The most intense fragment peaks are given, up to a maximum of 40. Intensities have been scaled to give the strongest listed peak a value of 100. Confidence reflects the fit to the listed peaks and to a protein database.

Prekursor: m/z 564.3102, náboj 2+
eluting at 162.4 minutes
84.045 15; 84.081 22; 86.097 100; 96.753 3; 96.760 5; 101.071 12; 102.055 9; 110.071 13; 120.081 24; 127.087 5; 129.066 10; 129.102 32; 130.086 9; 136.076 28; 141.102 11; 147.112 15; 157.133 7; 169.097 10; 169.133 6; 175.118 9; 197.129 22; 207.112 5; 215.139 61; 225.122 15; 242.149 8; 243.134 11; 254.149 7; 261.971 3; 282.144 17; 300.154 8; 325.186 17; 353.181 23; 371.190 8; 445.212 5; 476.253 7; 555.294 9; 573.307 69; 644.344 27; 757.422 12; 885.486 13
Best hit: EIGALAPPTMK
How sure: 0.99
PTMs: none; Theoretical neutral mass: 1126.6056 Da; Precursor mass error: +0.2 ppm; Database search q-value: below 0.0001; Source protein: Non-muscle actin 6.2 (TRIADDRAFT_56111, B3RX77); Measured neutral mass: 1126.606 Da; Order not fixed by the main ion series: E1-I2, P8-M10
Peak identities: 147.112 [y1]; 476.253 [y4]; 573.307 [y5]; 644.344 [y6]; 757.422 [y7]; 885.486 [y9]; 243.134 [b2]; 300.154 [b3]; 371.190 [b4]; 129.102 [y1-H2O]; 130.086 [y1-NH3]; 225.122 [b2-H2O]; 282.144 [b3-H2O]; 353.181 [b4-H2O]; 102.055 [a1]; 215.139 [a2]; 101.071 [int GA-CO]; 129.066 [int GA]; 141.102 [int AP-CO]; 169.097 [int AP]; 242.149 [int IGA]; 84.045 [imm. E-H2O]; 84.081 [imm. K-NH3]; 86.097 [imm. L/I]

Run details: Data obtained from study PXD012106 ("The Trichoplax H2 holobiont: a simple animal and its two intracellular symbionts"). The sample derives from Trichoplax sp. H2. Conditions of this sample: material: whole animals. Digestion of the proteins employed trypsin. Acquisition: HCD on Q Exactive.